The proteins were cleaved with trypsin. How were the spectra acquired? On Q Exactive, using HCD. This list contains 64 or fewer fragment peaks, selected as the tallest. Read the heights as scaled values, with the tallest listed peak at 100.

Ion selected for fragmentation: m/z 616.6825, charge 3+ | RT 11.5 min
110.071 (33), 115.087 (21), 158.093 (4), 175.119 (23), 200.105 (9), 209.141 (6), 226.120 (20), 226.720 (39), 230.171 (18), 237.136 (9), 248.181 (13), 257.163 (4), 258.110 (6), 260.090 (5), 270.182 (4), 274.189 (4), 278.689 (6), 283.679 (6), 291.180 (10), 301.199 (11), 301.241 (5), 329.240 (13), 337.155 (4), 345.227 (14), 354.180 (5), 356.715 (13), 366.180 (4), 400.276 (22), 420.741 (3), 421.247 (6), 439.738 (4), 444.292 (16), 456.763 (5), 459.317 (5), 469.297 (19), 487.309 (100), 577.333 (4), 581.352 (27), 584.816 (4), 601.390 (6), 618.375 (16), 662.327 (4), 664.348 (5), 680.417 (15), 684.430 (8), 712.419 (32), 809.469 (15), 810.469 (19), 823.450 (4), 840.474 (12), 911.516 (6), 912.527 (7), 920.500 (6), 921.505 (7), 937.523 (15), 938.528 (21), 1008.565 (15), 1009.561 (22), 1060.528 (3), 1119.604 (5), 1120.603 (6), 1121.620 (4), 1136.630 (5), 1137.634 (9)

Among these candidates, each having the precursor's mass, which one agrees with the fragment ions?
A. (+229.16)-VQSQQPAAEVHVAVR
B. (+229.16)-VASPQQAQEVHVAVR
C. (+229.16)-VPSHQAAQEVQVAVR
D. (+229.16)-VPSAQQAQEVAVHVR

(+229.16)-VASPQQAQEVHVAVR (B). Match counts for b and y ions: 9 for A, 17 for B, 6 for C and 13 for D.

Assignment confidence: highly likely, 90%
Explained peaks:
487.309 b3
110.071 immonium H
712.419 b5
581.352 y5
175.119 y1
400.276 b2
226.120 internal PQ
469.297 b3-H2O
230.171 cleaved tag
444.292 y4
809.469 y7
937.523 y8
680.417 y6
1008.565 y9
345.227 y3
329.240 b1
840.474 b6
291.180 y5++
237.136 internal VH
200.105 internal QA
684.430 a5
912.527 b7 iso1
921.505 y8-NH3 iso1
911.516 b7
920.500 y8-NH3
1120.603 y10-NH3 iso1
209.141 internal VH-CO
258.110 internal QE
1119.604 y10-NH3
1136.630 y10
354.180 internal PQQ
459.317 a3
301.241 a1
257.163 y2-NH3
270.182 internal VAV
158.093 y1-NH3
274.189 y2
366.180 internal EVH
1121.620 y10-NH3 iso2
823.450 b6-NH3